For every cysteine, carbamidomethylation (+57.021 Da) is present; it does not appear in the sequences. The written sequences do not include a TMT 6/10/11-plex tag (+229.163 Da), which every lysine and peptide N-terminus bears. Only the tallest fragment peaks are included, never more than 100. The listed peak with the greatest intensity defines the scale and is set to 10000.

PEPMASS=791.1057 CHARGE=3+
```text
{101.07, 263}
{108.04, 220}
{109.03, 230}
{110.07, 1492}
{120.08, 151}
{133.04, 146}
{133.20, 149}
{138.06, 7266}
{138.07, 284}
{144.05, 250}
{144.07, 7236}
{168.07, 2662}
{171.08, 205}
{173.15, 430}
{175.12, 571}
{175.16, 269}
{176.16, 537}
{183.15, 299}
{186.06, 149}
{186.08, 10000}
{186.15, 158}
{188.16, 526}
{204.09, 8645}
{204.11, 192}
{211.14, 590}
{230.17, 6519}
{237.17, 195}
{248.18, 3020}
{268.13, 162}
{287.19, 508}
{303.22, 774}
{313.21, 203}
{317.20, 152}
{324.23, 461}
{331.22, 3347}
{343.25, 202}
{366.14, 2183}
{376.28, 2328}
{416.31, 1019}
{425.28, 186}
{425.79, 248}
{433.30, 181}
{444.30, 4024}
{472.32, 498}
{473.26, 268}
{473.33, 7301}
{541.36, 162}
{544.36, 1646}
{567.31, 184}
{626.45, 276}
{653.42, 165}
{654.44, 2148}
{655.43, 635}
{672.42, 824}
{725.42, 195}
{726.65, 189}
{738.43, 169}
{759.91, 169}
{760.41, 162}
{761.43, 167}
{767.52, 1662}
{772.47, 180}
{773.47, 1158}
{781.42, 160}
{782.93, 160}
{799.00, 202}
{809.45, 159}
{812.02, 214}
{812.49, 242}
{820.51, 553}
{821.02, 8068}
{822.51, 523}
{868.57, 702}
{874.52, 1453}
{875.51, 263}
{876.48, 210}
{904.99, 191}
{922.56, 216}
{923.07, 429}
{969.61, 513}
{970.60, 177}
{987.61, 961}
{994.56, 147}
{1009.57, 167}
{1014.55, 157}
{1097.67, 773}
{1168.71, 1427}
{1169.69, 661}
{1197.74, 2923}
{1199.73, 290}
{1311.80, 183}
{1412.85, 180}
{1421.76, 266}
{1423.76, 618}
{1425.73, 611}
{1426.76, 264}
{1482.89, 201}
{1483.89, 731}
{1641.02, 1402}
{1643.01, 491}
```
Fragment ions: 376.28 = y1 +K, 473.33 = y2 +P, 237.17 = y2(2+), 544.36 = y3 +A, 672.42 = y4 +Q, 773.47 = y5 +T, 874.52 = y6 +T, 987.61 = y7 +L, 1197.74 = y9 +PI, 331.22 = b1 +T, 444.30 = b2 +L, 541.36 = b3 +P, 654.44 = b4 +I, 767.52 = b5 +L, 868.57 = b6 +T, 969.61 = b7 +T, 1097.67 = b8 +Q, 1168.71 = b9 +A, 303.22 = a1, 416.31 = a2, 626.45 = a4, 138.06 = HexNAc fragment oxonium, 144.07 = HexNAc fragment oxonium, 168.07 = HexNAc-2H2O oxonium, 186.08 = HexNAc-H2O oxonium, 204.09 = HexNAc oxonium, 366.14 = HexHexNAc oxonium, 821.02 = Y0(2+), 922.56 = Y1(2+), 1641.02 = Y0, 183.15 = LP-CO internal, 211.14 = LP internal, 324.23 = LPI internal, 425.28 = PILT internal, 101.07 = imm. Q, 230.17 = tag ion, 923.07 = Y1(2+)+i
Top candidate: TLPILTTQAPK + O-linked sugar of composition HexNAc2Hex2 (+730.264 Da) (site open) (probable)
Neutral mass: 2370.295 Da

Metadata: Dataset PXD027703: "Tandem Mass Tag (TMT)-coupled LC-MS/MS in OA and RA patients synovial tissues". The analysed material came from Homo sapiens. Sample conditions: run type: fraction series; material: synovial tissue; mixed groups: rheumatoid arthritis pools and osteoarthritis pools; extract: high pH reversed-phase peptide fraction. Cleavage enzyme: trypsin. Spectra were acquired by HCD fragmentation; the instrument was Q Exactive.